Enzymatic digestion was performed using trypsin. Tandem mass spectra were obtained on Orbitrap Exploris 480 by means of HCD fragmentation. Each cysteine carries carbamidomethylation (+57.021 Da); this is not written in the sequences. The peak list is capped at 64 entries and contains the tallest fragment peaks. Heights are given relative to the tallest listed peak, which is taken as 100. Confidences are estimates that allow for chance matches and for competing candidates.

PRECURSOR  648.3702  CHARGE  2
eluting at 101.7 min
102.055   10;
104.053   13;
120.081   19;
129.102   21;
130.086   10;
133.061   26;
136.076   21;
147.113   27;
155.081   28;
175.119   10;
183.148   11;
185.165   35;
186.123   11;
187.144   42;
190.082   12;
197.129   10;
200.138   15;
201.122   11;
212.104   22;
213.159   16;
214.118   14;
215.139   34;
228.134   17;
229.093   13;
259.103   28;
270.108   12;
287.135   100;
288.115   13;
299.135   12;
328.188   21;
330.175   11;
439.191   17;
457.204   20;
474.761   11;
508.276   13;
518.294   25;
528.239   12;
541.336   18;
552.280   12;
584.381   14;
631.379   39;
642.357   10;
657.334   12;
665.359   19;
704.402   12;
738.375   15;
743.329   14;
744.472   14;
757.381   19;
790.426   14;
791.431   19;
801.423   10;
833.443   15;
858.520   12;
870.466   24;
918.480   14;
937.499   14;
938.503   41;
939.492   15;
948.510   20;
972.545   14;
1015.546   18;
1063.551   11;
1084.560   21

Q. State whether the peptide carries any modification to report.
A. Affirmative: cyclisation to pyroglutamate on the N-terminus.

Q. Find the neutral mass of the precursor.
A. 1294.726 Da, which is the difference m/z − 1.00728 multiplied by 2.

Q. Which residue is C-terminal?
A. Residue: lysine (K).

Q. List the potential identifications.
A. [Gln->pyro-Glu]-QIVNNLLSNAVK
Probability: 0.99
Alternatives: none

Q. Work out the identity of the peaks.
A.
- y6, 631.38
- y1, 147.11
- y5, 518.29
- y1-H2O, 129.10
- b6, 665.36
- y7, 744.47
- y9, 972.55
- b5, 552.28
- y8, 858.52
- a2, 197.13
- y1-NH3, 130.09
Probable second peptide in the scan: TLINVYEVTVAPNSGTPGN/3 at m/z 649.33, with y1 133.06, y2 190.08, b2 215.14, y3 287.14, b5 541.34, b6 704.40, y8 743.33, b7 833.44